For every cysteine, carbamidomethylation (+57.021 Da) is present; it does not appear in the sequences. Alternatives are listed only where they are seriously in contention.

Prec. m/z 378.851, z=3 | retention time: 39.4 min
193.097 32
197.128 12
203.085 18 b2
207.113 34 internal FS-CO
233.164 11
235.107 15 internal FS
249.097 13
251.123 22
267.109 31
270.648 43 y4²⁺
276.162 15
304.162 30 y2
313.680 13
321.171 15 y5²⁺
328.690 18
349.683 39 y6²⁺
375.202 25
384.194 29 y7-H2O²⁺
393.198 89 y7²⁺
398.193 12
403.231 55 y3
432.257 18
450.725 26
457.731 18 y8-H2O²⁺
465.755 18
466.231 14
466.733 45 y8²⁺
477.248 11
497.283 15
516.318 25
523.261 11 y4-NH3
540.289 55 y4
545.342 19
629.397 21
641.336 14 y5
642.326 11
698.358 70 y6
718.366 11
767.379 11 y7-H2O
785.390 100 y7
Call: AMFSGTHVER - 99%
Mods: none
Formula: C48H75N15O15S
Calculated mass: 1133.5288 Da
Intensity explained: 64%
Bonds covered: 7 of 9
Protein's organism: Homo sapiens
Residues whose order the peaks leave open: A1-M2, E9-R10

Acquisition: The sample was obtained from Homo sapiens. Sample conditions: run type: fraction series; material: cell lysate tryptic digest; method: 2D SCX-RP UHPLC-MS/MS, long gradients; fraction: SCX 50 mM salt step. Fragmentation = HCD.